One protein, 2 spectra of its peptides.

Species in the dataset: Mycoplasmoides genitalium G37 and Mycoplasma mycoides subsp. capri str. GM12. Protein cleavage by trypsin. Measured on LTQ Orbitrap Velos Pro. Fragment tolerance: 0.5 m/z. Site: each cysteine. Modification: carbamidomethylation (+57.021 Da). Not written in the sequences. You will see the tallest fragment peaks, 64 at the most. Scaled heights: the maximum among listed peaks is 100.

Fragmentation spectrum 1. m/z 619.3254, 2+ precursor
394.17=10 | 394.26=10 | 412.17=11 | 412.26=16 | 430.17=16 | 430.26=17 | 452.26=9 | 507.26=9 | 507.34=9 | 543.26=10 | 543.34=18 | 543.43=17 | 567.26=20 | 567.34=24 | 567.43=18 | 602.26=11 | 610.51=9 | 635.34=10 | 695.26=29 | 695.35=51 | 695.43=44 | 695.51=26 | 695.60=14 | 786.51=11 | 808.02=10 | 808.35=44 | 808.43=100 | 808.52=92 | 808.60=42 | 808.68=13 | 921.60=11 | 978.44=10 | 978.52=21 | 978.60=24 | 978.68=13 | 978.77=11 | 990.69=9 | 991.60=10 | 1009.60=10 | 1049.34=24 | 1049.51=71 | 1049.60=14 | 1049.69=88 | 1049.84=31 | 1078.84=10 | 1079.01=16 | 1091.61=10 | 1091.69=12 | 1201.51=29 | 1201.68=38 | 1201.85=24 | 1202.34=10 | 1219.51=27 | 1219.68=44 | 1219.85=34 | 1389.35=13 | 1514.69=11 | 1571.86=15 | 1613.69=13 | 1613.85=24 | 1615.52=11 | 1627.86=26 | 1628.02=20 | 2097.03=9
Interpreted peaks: 452.26 is y(4) | 567.34 is y(5) | 695.35 is y(6) | 808.43 is y(7) | 921.60 is y(8) | 978.60 is y(9) | 1049.69 is y(10) | 430.26 is b(5) | 543.34 is b(6) | 786.51 is b(8) | 990.69 is b(10) | 1091.69 is b(11) | 412.26 is b(5)-H2O | 610.51 is p-H2O++
Sequence: STAGLLQDGFTK, 99%

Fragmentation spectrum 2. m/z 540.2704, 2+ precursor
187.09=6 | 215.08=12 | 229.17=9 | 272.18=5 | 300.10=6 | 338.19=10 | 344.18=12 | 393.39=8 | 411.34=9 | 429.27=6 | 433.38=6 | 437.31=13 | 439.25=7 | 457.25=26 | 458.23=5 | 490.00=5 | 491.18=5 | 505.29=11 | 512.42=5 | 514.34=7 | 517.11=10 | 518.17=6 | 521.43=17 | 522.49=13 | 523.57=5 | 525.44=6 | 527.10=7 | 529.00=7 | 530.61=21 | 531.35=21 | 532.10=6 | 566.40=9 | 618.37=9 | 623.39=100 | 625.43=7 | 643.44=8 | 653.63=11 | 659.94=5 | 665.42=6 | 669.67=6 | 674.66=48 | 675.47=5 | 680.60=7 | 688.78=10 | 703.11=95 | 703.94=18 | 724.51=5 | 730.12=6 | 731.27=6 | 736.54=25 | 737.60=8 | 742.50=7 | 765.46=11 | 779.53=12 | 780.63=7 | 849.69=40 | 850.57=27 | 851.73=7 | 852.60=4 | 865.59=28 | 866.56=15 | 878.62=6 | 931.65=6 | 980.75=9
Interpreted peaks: 338.19 is y(2) | 437.31 is y(3) | 566.40 is y(4) | 623.39 is y(5) | 736.54 is y(6) | 865.59 is y(7) | 433.38 is y(7)++ | 215.08 is b(2) | 344.18 is b(3) | 457.25 is b(4) | 514.34 is b(5) | 643.44 is b(6) | 742.50 is b(7) | 439.25 is b(4)-H2O | 625.43 is b(6)-H2O | 724.51 is b(7)-H2O | 187.09 is a(2) | 429.27 is a(4) | 531.35 is p-H2O++ | 458.23 is b(4) isotope | 737.60 is y(6) isotope | 866.56 is y(7) isotope
Sequence: VDELGEVYR, 99%

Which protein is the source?
DNA topoisomerase 1 (topA, A0AAE2JT16, Mycoplasma mycoides).

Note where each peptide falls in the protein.
VDELGEVYR (236-244), STAGLLQDGFTK (262-273).

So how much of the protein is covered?
The peptides include 21 of the 643 residues of the protein (3%).